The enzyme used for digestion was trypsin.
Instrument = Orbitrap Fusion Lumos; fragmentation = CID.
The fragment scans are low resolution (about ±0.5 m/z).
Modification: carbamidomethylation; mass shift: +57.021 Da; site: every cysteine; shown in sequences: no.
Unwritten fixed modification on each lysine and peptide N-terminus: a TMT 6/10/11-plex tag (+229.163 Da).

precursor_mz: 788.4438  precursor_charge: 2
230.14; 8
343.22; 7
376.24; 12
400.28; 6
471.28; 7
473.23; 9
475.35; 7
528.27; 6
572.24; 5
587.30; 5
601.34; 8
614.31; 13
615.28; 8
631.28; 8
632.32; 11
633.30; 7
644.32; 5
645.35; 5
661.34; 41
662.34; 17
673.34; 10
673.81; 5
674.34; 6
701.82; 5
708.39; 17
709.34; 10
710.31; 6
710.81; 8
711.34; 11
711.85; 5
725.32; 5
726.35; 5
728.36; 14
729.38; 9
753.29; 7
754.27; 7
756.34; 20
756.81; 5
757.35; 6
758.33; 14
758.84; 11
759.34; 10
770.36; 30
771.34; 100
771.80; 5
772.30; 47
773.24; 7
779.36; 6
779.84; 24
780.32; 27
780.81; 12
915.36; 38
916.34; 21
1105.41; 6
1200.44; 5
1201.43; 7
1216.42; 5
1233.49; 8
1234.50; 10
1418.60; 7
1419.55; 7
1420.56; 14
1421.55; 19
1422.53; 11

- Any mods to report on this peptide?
  Nope.

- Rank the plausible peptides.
  IQSQNDREK (prob. 95%)

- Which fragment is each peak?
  {"b1": 343.22, "y1": 376.24, "b2": 471.28, "y3-NH3": 644.32, "y3": 661.34, "y3 isotope": 662.34, "y4-H2O": 758.33, "precursor-H2O++": 779.36, "precursor-NH3++": 780.32, "b6": 915.36, "b6 isotope": 916.34, "y7": 1105.41, "b8": 1200.44, "y8-NH3": 1216.42, "y8": 1233.49}